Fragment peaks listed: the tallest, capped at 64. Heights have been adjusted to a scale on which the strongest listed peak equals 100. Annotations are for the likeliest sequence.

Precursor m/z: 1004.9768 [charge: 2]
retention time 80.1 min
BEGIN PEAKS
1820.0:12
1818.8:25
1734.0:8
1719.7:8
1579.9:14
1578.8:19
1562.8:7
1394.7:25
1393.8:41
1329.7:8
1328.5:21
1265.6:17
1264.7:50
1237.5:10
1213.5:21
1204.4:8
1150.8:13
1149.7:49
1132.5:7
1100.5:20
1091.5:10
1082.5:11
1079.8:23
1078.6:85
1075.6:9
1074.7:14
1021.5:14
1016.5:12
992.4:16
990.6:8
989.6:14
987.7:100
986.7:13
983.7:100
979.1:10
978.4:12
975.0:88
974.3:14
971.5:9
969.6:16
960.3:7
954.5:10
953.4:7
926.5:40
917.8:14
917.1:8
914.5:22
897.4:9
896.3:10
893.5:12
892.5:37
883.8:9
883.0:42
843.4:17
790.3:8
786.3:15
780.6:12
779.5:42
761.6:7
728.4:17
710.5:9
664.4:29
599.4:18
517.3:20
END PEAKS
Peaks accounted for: 517.3 (y5) | 664.4 (y6) | 779.5 (y7) | 892.5 (y8) | 1021.5 (y9) | 1078.6 (y10) | 1149.7 (y11) | 1264.7 (y12) | 1393.8 (y13) | 1578.8 (y15) | 883.0 (y17(2+)) | 926.5 (y18(2+)) | 1132.5 (y11-17) | 599.4 (b6-17) | 728.4 (b7-17) | 843.4 (b8-17) | 971.5 (b10-17) | 1100.5 (b11-17) | 1213.5 (b12-17) | 1328.5 (b13-17) | 1562.8 (b15-17) | 960.3 (a10) | 780.6 (y7 M+1) | 893.5 (y8 M+1) | 1150.8 (y11 M+1) | 1265.6 (y12 M+1) | 1329.7 (b13-17 M+1) | 1394.7 (y13 M+1) | 1579.9 (y15 M+1)
Leading candidate: R[Deamidated]SGEGQEDAGELDFSGLLK, 0.90
Molecular formula: C84H133N23O34
Precursor mass error: +0.3 ppm
Taxon: Mus musculus
Neutral mass: 2007.939 Da
Residues whose order the peaks leave open: G3-E4, G5-Q6, S15-K19

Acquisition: Sample origin: Mus musculus. Digestion was done with trypsin. Source instrument: LTQ Orbitrap Elite. Fragment masses are of low resolution, good to about 0.5 m/z.